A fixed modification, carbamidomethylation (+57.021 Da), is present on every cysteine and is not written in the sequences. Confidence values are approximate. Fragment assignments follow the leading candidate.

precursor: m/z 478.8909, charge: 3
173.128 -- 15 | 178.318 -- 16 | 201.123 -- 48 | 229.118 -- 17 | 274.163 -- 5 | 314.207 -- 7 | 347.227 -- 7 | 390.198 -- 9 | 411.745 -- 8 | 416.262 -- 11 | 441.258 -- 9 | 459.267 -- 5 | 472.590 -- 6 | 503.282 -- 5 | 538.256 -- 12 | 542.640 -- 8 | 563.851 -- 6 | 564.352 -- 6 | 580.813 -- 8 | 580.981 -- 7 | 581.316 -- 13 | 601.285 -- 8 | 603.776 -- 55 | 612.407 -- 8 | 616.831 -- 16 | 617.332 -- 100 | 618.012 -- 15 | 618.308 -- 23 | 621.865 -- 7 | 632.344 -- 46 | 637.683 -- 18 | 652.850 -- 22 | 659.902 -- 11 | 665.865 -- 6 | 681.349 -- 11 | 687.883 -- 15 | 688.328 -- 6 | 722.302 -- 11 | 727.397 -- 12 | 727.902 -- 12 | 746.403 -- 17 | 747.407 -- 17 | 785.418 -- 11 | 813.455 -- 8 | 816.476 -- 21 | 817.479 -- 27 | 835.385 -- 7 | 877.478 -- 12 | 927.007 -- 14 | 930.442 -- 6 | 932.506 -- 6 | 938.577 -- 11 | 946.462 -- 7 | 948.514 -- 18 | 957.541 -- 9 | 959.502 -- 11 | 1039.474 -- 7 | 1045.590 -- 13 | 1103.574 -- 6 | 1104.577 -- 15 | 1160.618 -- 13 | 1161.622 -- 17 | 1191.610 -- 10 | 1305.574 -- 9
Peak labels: y8 = 946.462, y9^2 +E = 538.256, y10^2 +M = 603.776, z5 = 601.285, z8 +SEL = 930.442, b2 +DL = 229.118, c6 = 722.302, c7 +L = 835.385, c9 +FG = 1039.474, c11 +HE = 1305.574, a2 = 201.123
Likeliest peptide: DLMESELFGHEK
Assignment confidence: very high, 99%
Elemental formula: C62H95N15O22S; Calculated mass: 1433.6497 Da; Matched intensity: 20%; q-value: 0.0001; Measured neutral mass: 1433.651 Da; Order not fixed by the main ion series: D1-L2, S5-E6, F8-G9, H10-E11

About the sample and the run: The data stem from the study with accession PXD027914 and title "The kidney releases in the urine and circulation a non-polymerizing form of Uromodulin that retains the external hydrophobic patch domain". Conditions of this sample: organism: Homo sapiens; method: Orbitrap Fusion Lumos, trypsin digest, EThcD. The digest was prepared with trypsin. Note that fragmentation was by EThcD.